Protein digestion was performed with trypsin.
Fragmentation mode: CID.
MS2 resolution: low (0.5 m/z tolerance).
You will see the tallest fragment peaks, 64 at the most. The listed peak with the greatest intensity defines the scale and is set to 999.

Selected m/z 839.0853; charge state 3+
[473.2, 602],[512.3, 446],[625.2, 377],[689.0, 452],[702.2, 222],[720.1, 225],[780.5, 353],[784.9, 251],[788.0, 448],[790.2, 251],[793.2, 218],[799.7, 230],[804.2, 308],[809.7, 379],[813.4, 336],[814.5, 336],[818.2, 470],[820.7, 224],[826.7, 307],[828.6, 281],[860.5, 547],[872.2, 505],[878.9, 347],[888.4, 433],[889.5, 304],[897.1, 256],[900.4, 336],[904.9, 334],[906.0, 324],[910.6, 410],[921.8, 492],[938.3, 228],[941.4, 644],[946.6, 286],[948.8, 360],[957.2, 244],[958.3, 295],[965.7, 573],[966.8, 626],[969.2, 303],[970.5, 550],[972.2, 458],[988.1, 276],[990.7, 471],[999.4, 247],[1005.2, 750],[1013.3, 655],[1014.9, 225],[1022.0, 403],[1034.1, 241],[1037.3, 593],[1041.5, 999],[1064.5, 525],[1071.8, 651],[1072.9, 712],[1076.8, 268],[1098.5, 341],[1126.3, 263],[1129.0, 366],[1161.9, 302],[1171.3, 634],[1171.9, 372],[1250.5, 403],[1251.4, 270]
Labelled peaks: 473.2 = y4 | 689.0 = y6 +CL | 818.2 = y7 +E | 804.2 = y14^2 | 897.1 = y16^2 +SV | 990.7 = y18^2 +VS | 1034.1 = y19^2 +S | 1037.3 = b10 | 793.2 = b15^2 | 965.7 = b18^2 +LEC | 1022.0 = b19^2 +L | 1171.3 = b22^2 +GQI
Hits:
1) AYTISVSSVEDTMSLLECLGQIR - 0.85
Modified residues: none
Molecular formula: C107H179N27O38S2
Error: -0.2 ppm
Share of listed intensity explained: 20%
Neutral mass: 2514.234 Da
Order not fixed by the main ion series: A1-I4, V6-S7, S8-V9, D11-L15, G20-I22